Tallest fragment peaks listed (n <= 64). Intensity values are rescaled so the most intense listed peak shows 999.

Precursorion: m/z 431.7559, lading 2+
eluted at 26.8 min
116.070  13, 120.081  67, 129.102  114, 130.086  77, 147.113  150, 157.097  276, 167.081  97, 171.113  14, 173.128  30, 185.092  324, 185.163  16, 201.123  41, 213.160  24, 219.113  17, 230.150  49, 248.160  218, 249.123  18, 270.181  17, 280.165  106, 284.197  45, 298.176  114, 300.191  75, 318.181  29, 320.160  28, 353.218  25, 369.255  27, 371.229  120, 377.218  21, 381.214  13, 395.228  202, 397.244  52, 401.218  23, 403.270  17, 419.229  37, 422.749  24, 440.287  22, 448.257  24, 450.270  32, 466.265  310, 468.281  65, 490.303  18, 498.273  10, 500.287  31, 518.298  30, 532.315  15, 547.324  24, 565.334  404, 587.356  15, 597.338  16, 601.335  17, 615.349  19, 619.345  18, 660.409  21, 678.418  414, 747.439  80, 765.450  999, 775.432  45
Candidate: PSIVAFTK - very high, 99%
Chemical formula: C41H67N9O11; Monoisotopic mass: 861.4960 Da; Precursor error: +1.4 ppm; Explained intensity: 94%; Cleavages seen: 7 of 7; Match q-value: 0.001; From protein: Chaperone protein DnaK (dnaK, B2UKV6); Residues: 37-44; Species: Akkermansia muciniphila; Precursor neutral mass: 861.497 Da; Peptide ends: one end was not made by the enzyme
Peak identities:
F immonium: 120.081
y1-H2O: 129.102
y1-NH3: 130.086
y1: 147.113
a2: 157.097
b2-H2O: 167.081
internal-VA: 171.113
internal-SI-CO: 173.128
b2: 185.092
internal-IV-CO: 185.163
internal-SI: 201.123
internal-IV: 213.160
internal-AF: 219.113
y2-H2O: 230.150
y2: 248.160
internal-FT: 249.123
a3: 270.181
b3-H2O: 280.165
internal-IVA: 284.197
b3: 298.176
internal-SIV: 300.191
internal-VAF: 318.181
internal-AFT: 320.160
internal-SIVA: 371.229
y3-H2O: 377.218
y3: 395.228
b4: 397.244
internal-VAFT: 419.229
precursor-H2O^2: 422.749
a5: 440.287
y4-H2O: 448.257
b5-H2O: 450.270
y4: 466.265
b5: 468.281
y5-H2O: 547.324
y5: 565.334
a6: 587.356
b6-H2O: 597.338
b6: 615.349
y6-H2O: 660.409
y6: 678.418
y7-H2O: 747.439
y7: 765.450

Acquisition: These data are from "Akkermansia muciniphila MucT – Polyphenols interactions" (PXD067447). This one is from Akkermansia muciniphila ATCC BAA-835. The sample: strain: MucT (ATCC BAA-835); material: cells; medium: basal medium; treatment: vehicle control; time: 21 h. Proteolysis was carried out with trypsin. Acquired on Orbitrap Exploris 480 with HCD.